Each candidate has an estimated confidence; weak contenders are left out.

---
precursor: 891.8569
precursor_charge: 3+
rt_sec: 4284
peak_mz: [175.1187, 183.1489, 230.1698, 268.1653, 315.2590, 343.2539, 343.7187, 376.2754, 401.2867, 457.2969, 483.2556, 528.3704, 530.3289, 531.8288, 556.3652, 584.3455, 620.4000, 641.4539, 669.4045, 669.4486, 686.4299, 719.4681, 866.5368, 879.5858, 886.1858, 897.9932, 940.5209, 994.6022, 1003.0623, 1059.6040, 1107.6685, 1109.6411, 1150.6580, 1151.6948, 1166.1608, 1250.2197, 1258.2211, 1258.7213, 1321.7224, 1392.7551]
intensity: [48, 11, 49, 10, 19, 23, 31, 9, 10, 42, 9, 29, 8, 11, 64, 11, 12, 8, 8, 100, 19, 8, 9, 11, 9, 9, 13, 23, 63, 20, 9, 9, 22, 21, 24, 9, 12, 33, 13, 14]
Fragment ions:
y1 +R 175.1187
y3 +LL 401.2867
y4 +E 530.3289
y5 +R 686.4299
y5²⁺ 343.7187
y10²⁺ 584.3455
y18²⁺ 897.9932
y20²⁺ +PL 1003.0623
y21²⁺ +L 1059.6040
y23²⁺ +NV 1166.1608
b1 +(+229.16)-I 343.2539
b2 +N 457.2969
b3 +V 556.3652
b4 +L 669.4486
b6 +PL 879.5858
b10 1151.6948
b23²⁺ 1250.2197
y5-NH3 669.4045
y8-NH3 940.5209
y10-NH3 1150.6580
y12-NH3 1321.7224
y13-NH3 1392.7551
a1 315.2590
a3 528.3704
a4 641.4539
prec-NH3³⁺ 886.1858
PLG internal 268.1653
PLGSGA internal 483.2556
intact tag 230.1698
Best candidate: (+229.16)-INVLPLGSGAIAGNPLGVDRELLR
P(correct): 0.90
Lower-ranked matches: -
Mods: a TMT 6/10/11-plex tag on the N-terminus | Elemental formula: C116[13C]4H206N33[15N]O34 | Monoisotopic mass: 2672.5540 Da | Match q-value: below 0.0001 | From protein: Argininosuccinate lyase (Asl, Q91YI0) | Residues: 194-217 | Protein's organism: Mus musculus | Order not fixed by the main ion series: P5-L6, G7-A10, I11-N14, P15-D19

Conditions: Sample origin: Mus musculus. Peptides were generated by digestion with trypsin. Mass spectrometer: Orbitrap Exploris 240. Fragmentation method: HCD.